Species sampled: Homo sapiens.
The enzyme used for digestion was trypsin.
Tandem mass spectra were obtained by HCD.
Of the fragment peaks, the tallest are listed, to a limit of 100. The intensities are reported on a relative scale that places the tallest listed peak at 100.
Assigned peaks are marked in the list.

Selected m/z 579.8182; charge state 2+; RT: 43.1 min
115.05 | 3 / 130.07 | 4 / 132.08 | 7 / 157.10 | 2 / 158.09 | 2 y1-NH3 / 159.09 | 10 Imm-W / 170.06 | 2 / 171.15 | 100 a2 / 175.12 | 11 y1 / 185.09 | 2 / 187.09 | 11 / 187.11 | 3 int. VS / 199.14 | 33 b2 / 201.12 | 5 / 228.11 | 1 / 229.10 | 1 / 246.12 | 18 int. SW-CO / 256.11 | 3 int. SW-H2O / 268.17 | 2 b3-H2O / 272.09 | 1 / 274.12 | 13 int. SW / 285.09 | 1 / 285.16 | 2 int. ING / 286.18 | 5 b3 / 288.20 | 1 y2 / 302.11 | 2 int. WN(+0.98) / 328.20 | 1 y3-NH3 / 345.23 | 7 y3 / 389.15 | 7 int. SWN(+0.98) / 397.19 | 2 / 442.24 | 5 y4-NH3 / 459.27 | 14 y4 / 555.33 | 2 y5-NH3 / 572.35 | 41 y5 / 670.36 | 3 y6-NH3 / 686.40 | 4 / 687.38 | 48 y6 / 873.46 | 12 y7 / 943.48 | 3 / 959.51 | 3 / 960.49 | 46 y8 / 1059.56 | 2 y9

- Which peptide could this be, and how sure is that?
    VVSWN(+0.98)INGIR - almost certain

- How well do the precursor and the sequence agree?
  The m/z should be 579.8169 in theory, so the error is +2.2 ppm.

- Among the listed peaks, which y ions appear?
  y1, y2, y3, y4, y5, y6, y7, y8 and y9.